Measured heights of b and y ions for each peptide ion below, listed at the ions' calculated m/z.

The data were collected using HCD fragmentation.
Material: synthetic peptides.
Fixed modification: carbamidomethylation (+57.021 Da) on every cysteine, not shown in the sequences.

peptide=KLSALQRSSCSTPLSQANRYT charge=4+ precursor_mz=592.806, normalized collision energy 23
120.07 35 y1+
242.19 5 b2+
312.66 4 y5++
376.69 5 y6++
420.20 11 y7++
472.91 11 b13+++
510.61 7 b14+++
525.27 29 y9++
539.62 10 b15+++
553.27 39 y4+
566.30 12 b10++
605.98 6 b17+++
624.31 49 y5+
660.34 100 b12++
696.03 11 b19+++
750.39 23 b20+++
752.37 20 y6+
765.41 56 b14++
808.92 13 b15++
839.40 26 y7+
872.95 8 b16++
1049.54 7 y9+

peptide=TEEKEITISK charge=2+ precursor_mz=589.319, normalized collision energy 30
147.11 52 y1+
231.10 75 b2+
234.14 100 y2+
347.23 11 y3+
360.14 19 b3+
409.75 12 y7++
448.28 25 y4+
474.27 63 y8++
488.24 12 b4+
538.80 15 y9++
561.36 21 y5+
617.28 22 b5+
690.40 42 y6+
730.36 17 b6+
818.50 35 y7+
831.41 26 b7+
944.49 30 b8+
947.54 77 y8+

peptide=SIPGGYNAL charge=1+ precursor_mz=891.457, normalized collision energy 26
201.12 1 b2+
317.18 1 y3+
480.25 1 y4+
537.27 1 y5+
575.28 1 b6+
594.29 1 y6+
689.33 1 b7+
691.34 100 y7+
760.36 3 b8+
804.43 1 y8+

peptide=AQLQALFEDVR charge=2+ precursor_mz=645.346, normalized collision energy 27
175.12 5 y1+
200.10 100 b2+
274.19 27 y2+
313.19 35 b3+
333.17 1 y5++
389.21 7 y3+
389.71 1 y6++
425.23 1 y7++
441.25 8 b4+
489.26 3 y8++
512.28 12 b5+
518.26 13 y4+
545.80 14 y9++
609.83 3 y10++
625.37 6 b6+
665.33 43 y5+
772.44 2 b7+
778.41 40 y6+
849.45 70 y7+
901.48 1 b8+
977.51 51 y8+
1016.50 1 b9+
1090.59 60 y9+
1218.65 1 y10+

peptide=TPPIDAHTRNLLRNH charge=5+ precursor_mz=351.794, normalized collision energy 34
156.08 100 y1+
199.11 19 b2+
270.12 14 y2+
296.16 3 b3+
326.70 2 y5++
341.87 24 y8+++
366.69 2 b7++
387.55 24 y9+++
406.22 3 b11+++
411.23 20 y10+++
426.22 16 y3+
449.57 11 y11+++
461.77 8 y7++
487.27 4 y12+++
495.26 17 b9++
512.29 66 y8++
539.30 45 y4+
552.28 30 b10++
580.82 23 y9++
608.83 4 b11++
616.34 42 y10++
652.39 7 y5+
673.86 58 y11++
730.40 11 y12++
766.43 11 y6+
989.52 3 b9+

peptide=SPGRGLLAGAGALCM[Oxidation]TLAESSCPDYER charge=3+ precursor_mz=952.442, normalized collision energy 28
175.12 29 y1+
185.09 14 b2+
467.22 19 y3+
504.78 20 b12++
568.32 14 b6+
679.30 59 y5+
681.40 18 b7+
714.86 17 b15++
752.44 32 b8+
765.38 11 b16++
809.46 18 b9+
821.92 14 b17++
839.34 25 y6+
857.44 22 b18++
867.84 8 y14++
880.50 15 b10+
921.96 9 b19++
926.37 35 y7+
937.52 14 b11+
965.48 6 b20++
1008.56 32 b12+
1013.40 63 y8+
1121.64 39 b13+
1142.44 62 y9+
1213.48 100 y10+
1281.67 19 b14+
1326.56 21 y11+
1427.61 23 y12+

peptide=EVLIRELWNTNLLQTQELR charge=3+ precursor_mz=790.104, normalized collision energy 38
175.12 87 y1+
229.12 32 b2+
288.20 49 y2+
545.30 14 y4+
646.35 54 y5+
740.43 17 b6+
741.41 17 b12++
774.41 100 y6+
853.51 30 b7+
879.46 19 y14++
887.49 85 y7+
1000.58 20 y8+
1039.59 29 b8+
1097.60 18 b18++
1114.62 23 y9+
1368.73 20 b11+

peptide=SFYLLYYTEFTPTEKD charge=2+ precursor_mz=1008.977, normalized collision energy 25
235.11 24 b2+
398.17 49 b3+
511.26 57 b4+
589.28 100 y5+
624.34 37 b5+
690.33 26 y6+
787.40 33 b6+
837.40 27 y7+
1067.49 39 y9+
1230.55 69 y10+
1393.62 71 y11+
1506.70 34 y12+